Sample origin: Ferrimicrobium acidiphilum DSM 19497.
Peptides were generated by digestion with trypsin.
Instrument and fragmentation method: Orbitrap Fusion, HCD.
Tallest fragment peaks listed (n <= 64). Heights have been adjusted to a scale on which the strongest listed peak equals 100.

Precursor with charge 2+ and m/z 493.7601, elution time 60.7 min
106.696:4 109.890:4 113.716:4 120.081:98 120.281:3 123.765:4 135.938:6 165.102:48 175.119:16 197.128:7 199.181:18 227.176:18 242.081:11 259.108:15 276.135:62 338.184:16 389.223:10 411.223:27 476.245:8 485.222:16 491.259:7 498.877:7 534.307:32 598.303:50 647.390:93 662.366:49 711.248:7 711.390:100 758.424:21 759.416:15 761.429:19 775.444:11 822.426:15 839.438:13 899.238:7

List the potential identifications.
1. FQILM(ox)YR (0.99)

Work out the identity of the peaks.
120.081 = F immonium | 175.119 = y1 | 199.181 = internal IL-CO | 227.176 = internal IL | 259.108 = b2-NH3 | 276.135 = b2 | 338.184 = y2 | 389.223 = b3 | 485.222 = y3 | 534.307 = y4-CH4SO | 598.303 = y4 | 647.390 = y5-CH4SO | 711.390 = y5 | 775.444 = y6-CH4SO | 822.426 = y6-NH3 | 839.438 = y6

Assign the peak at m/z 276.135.
m/z 276.135, ion b2, the first 2 residues (FQ), charge 1+.

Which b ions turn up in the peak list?
b2 and b3.

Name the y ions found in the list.
y1, y2, y3, y4, y5 and y6.

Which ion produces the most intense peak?
m/z 711.390 is due to y5, that is, the last 5 residues (ILMYR), charge 1+.